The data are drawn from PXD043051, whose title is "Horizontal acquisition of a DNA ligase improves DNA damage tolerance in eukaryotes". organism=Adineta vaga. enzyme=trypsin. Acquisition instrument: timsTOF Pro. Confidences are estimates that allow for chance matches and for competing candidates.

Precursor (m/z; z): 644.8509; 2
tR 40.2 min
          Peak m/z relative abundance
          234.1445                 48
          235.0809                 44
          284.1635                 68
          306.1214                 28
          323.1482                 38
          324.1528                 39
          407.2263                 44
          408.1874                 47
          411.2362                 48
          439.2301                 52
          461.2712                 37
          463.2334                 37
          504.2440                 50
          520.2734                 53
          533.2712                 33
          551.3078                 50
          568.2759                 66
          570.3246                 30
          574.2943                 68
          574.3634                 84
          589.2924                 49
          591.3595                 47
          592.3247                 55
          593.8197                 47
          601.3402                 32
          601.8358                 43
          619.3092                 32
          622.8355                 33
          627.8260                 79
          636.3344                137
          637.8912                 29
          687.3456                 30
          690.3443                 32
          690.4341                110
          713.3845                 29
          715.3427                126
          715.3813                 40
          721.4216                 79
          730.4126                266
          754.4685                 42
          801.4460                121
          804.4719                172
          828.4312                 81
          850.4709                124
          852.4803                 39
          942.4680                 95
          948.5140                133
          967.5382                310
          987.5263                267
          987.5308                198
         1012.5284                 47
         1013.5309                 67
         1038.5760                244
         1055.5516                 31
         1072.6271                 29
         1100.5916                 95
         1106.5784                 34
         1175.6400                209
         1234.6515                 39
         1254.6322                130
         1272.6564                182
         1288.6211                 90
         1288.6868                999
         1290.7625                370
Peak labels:
234.14	y2
461.27	y4
574.36	y5
721.42	y6
850.47	y7
987.53	y8
1100.59	y9
601.34	y10++
439.23	b4
568.28	b5
715.34	b6
828.43	b7
942.47	b8
1055.55	b9
592.32	y10-H2O++
284.16	b3-H2O
463.23	b8-NH3++
411.24	a4
687.35	a6
636.33	prec-NH3++
1288.69	prec
504.24	int(EFIN)
ID: STIHEFINLSK, confident, 99%
Elemental formula: C58H93N15O18
Matched intensity: 41%
Backbone bonds with an ion: 9 of 10
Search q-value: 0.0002
Order taken from the database: S10-K11